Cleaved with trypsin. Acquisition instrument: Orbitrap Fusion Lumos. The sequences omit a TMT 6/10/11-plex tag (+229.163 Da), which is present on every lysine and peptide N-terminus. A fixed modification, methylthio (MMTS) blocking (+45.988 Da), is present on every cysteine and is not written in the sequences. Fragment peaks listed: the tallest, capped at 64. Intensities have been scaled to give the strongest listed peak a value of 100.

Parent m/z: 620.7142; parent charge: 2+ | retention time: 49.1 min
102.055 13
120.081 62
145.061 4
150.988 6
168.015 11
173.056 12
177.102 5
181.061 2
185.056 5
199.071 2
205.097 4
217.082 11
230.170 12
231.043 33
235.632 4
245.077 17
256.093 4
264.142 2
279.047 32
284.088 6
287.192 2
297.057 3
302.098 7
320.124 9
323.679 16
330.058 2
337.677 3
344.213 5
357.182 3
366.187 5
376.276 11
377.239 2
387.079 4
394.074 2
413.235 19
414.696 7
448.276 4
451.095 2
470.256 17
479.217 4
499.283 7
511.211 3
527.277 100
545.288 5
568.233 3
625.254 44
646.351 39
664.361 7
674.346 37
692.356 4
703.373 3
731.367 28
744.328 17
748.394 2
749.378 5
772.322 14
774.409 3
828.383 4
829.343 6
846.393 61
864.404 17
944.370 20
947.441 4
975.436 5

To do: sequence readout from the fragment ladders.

The 2+ precursor at m/z 620.7142 corresponds to a neutral mass of 1239.414 Da.

Reading from the N-terminal end, the b series starts at a proton (1.007):
b1 287.192: +286.185 = G with the terminal +229.16
b2 344.213: +57.021 = G
b3 511.211: +166.998 = S(+79.97)
b4 568.233: +57.022 = G
b5 625.254: +57.021 = G
b6 772.322: +147.068 = F
b7 829.343: +57.021 = G
b8 944.370: +115.027 = D
Step from the final b ion to the whole peptide (MH+ - H2O): 278.04 = possibly C(+45.99) + E

That gives GGS[Phospho]GGFGD[278.04]; these steps do not settle the rest.

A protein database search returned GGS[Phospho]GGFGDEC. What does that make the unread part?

EC[Methylthio] weighs 278.039, for the gap of 278.04.
Its calculated mass is 1239.414 Da, and the precursor gives 1239.414.

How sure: high
Marked peaks:
mz,ion
168.015,y1
297.057,y2
287.192,b1
344.213,b2
511.211,b3
568.233,b4
625.254,b5
772.322,b6
829.343,b7
944.370,b8
279.047,y2-H2O
394.074,y3-H2O
451.095,y4-H2O
413.235,b3-H3PO4
470.256,b4-H3PO4
527.277,b5-H3PO4
674.346,b6-H3PO4
731.367,b7-H3PO4
846.393,b8-H3PO4
975.436,b9-H3PO4
744.328,a6
145.061,int. GD-CO
173.056,int. GD
177.102,int. GF-CO
205.097,int. GF
217.082,int. DE-CO
245.077,int. DE
284.088,int. GDE-H2O
302.098,int. GDE
320.124,int. FGD
102.055,Imm-E
120.081,Imm-F
230.170,tag ion